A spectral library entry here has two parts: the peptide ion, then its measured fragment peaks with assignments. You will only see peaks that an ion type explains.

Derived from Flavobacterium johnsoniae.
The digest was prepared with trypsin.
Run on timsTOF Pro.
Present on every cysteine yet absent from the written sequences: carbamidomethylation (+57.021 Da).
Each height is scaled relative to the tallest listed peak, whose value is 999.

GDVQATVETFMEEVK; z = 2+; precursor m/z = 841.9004
215.103 162 internal DV
272.121 210 b_3
343.164 181 internal DVQ
400.180 280 b_4
443.224 127 a_5
471.220 509 b_5
504.267 378 y_4
506.741 125 y_8++
547.762 172 y_9-NH3++
554.259 152 b_6-H2O
572.267 496 b_6
653.318 363 b_7-H2O
671.334 295 b_7
782.377 442 y_6
832.899 230 parent-H2O++
833.402 347 parent-NH3++
883.418 457 y_7
1012.469 621 y_8
1013.470 623 y_8 isotope
1093.532 112 y_9-H2O
1212.581 999 y_10
1283.615 170 y_11
1411.686 446 y_12
Certainty: 0.99

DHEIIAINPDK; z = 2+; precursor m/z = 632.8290
253.090 50 b_2
342.170 86 y_3-NH3
359.191 354 y_3
382.134 264 b_3
456.206 78 y_4-NH3
473.239 103 y_4
551.263 54 b_10-NH3++
575.322 58 y_10++
608.314 77 b_5
657.361 159 y_6
679.342 153 b_6
770.438 62 y_7
792.432 73 b_7
883.535 50 y_8
884.546 52 y_8 isotope
1012.564 398 y_9
1264.654 999 parent
Certainty: 0.99

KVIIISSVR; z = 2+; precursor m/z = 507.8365
211.143 47 b_2-NH3
228.167 17 b_2
323.247 22 b_3-H2O
324.225 50 b_3-NH3
436.324 44 b_4-H2O
448.253 42 y_4
454.331 54 b_4
499.322 36 parent-NH3++
544.303 30 y_5-NH3
561.336 299 y_5
674.421 639 y_6
769.483 26 y_7-H2O
787.501 999 y_7
886.567 430 y_8
Certainty: 0.99

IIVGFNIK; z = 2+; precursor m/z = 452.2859
319.141 177 internal GFN
374.242 133 y_3
521.313 88 y_4
578.326 473 y_5
677.401 999 y_6
Certainty: 0.99